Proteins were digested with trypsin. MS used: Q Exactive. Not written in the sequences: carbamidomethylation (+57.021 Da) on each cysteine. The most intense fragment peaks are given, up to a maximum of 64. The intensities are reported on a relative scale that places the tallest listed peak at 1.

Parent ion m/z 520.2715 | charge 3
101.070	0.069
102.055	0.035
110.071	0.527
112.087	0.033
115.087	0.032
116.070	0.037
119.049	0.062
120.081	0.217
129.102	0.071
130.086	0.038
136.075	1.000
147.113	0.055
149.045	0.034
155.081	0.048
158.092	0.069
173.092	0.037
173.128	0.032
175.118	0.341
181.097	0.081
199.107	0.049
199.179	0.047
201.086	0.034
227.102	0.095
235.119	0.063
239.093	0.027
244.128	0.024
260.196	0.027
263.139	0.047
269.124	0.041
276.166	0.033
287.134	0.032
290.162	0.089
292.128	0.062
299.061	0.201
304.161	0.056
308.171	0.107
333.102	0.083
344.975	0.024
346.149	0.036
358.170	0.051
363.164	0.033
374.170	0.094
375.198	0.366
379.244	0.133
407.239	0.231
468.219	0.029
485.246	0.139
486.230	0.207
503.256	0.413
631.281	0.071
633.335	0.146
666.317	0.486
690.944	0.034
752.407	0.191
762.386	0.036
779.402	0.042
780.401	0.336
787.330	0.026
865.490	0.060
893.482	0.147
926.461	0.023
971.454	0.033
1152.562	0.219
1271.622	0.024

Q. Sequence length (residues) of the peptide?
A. 13 residues in total.

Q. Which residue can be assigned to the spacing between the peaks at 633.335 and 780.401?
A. Gap: 147.066 | Match: phenylalanine (F) | Residue mass: 147.068

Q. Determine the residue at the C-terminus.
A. R (arginine).

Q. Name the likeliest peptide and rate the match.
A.
  VGIHPEFLYQAER - near certain, 99%

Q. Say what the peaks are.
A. 136.08 = imm Y; 110.07 = imm H; 666.32 = y(5); 503.26 = y(4); 375.20 = y(3); 175.12 = y(1); 780.40 = b(7); 407.24 = b(4); 1152.56 = y(9); 120.08 = imm F; 486.23 = y(4)-NH3; 752.41 = a(7); 893.48 = b(8); 633.34 = b(6); 485.25 = y(4)-H2O; 379.24 = a(4); 308.17 = internal-GIH; 227.10 = internal-PE; 374.17 = internal-PEF; 129.10 = a(2); 158.09 = y(1)-NH3; 101.07 = imm Q; 235.12 = internal-HP; 292.13 = internal-YQ; 865.49 = a(8); 304.16 = y(2); 358.17 = y(3)-NH3; 199.11 = internal-PE-CO; 779.40 = y(6); 173.09 = internal-AE-CO; 762.39 = b(7)-H2O; 102.06 = imm E; 201.09 = internal-AE; 363.16 = internal-YQA; 112.09 = imm R-NH3; 287.13 = y(2)-NH3; 1271.62 = y(10)-H2O; 926.46 = y(7)

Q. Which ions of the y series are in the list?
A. y1, y2, y3, y4, y5, y6, y7 and y9.

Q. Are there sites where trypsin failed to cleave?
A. No missed cleavages.